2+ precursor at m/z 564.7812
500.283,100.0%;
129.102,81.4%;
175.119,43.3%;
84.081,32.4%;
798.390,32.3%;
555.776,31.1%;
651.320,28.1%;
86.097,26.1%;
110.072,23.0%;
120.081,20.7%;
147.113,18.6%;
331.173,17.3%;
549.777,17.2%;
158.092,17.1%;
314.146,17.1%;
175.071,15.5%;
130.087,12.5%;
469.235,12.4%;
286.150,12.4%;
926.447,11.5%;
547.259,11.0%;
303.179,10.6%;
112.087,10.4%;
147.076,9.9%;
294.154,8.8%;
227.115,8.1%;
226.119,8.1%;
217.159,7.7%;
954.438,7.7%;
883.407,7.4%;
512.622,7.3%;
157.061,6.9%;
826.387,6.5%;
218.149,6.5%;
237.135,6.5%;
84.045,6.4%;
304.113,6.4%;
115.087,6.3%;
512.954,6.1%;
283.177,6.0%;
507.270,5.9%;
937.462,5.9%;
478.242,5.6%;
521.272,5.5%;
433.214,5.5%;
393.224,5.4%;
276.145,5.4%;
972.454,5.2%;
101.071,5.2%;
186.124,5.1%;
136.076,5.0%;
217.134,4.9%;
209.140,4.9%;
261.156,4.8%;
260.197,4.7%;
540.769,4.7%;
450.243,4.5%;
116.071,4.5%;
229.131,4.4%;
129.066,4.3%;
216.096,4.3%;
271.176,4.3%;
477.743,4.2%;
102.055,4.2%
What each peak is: 175.12 (y1); 303.18 (y3); 450.24 (y4); 507.27 (y5); 651.32 (y7); 798.39 (y8); 477.74 (y9^2); 521.27 (y10^2); 175.07 (b2); 331.17 (b3); 478.24 (b4); 826.39 (b8); 883.41 (b9); 954.44 (b10); 158.09 (y1-17); 229.13 (y2-17); 286.15 (y3-17); 433.21 (y4-17); 937.46 (y9-17); 469.24 (y9-17^2); 157.06 (b2-18); 314.15 (b3-17); 547.26 (b5-18); 147.08 (a2); 926.45 (a10); 555.78 (prec-18^2); 101.07 (int GA-28); 129.07 (int GA); 112.09 (imm R-17); 120.08 (imm F)
Best hit: SSRFSGGFGAR (99%)
Modifications: none; Molecular formula: C48H73N17O15; Precursor error: +0.6 ppm; Explained intensity: 45%; Bonds covered: 9 of 10; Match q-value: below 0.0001

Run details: Derived from Mus musculus. The sample: strain: NRAS-mutated mouse melanoma cells; material: cultured melanoma cells; medium: HAM F-12 with 10% fetal bovine serum; extract: anti-ARAF immunoprecipitation, on-bead tryptic digest. Enzyme: trypsin. Recorded with HCD fragmentation (instrument: Q Exactive HF-X).